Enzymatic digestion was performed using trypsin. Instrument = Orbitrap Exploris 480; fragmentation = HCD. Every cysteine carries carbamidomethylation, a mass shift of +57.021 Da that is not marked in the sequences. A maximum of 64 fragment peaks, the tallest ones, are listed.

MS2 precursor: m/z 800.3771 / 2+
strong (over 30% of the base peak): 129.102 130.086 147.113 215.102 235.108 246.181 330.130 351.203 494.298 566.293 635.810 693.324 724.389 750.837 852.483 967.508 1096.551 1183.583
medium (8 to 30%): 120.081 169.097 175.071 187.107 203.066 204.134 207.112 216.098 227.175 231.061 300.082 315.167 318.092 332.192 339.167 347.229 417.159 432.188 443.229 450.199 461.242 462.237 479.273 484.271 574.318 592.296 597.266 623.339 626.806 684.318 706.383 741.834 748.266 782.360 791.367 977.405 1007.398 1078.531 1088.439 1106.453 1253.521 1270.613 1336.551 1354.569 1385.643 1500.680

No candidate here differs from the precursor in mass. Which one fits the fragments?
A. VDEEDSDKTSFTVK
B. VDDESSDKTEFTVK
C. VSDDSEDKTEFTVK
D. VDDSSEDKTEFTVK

VDDSSEDKTEFTVK, option D. Match counts for b and y ions: 12 for A, 21 for B, 20 for C and 25 for D.

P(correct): 0.90
Ions assigned: 120.081 [immonium F]; 129.102 [y(1)-H2O]; 130.086 [y(1)-NH3]; 147.113 [y(1)]; 175.071 [int(SS)]; 187.107 [a(2)]; 203.066 [int(DS)]; 215.102 [b(2)]; 231.061 [int(DD)]; 246.181 [y(2)]; 300.082 [int(DDS-H2O)]; 318.092 [int(DDS)]; 330.130 [b(3)]; 347.229 [y(3)]; 417.159 [b(4)]; 494.298 [y(4)]; 592.296 [y(10) 2+]; 623.339 [y(5)]; 626.806 [y(11)-H2O 2+]; 635.810 [y(11) 2+]; 684.318 [y(12)-H2O 2+]; 693.324 [y(12) 2+]; 706.383 [y(6)-H2O]; 724.389 [y(6)]; 741.834 [y(13)-H2O 2+]; 748.266 [b(7)]; 750.837 [y(13) 2+]; 791.367 [precursor-H2O 2+]; 852.483 [y(7)]; 967.508 [y(8)]; 977.405 [b(9)]; 1078.531 [y(9)-H2O]; 1088.439 [b(10)-H2O]; 1096.551 [y(9)]; 1106.453 [b(10)]; 1183.583 [y(10)]; 1253.521 [b(11)]; 1270.613 [y(11)]; 1336.551 [b(12)-H2O]; 1354.569 [b(12)]; 1385.643 [y(12)]; 1500.680 [y(13)]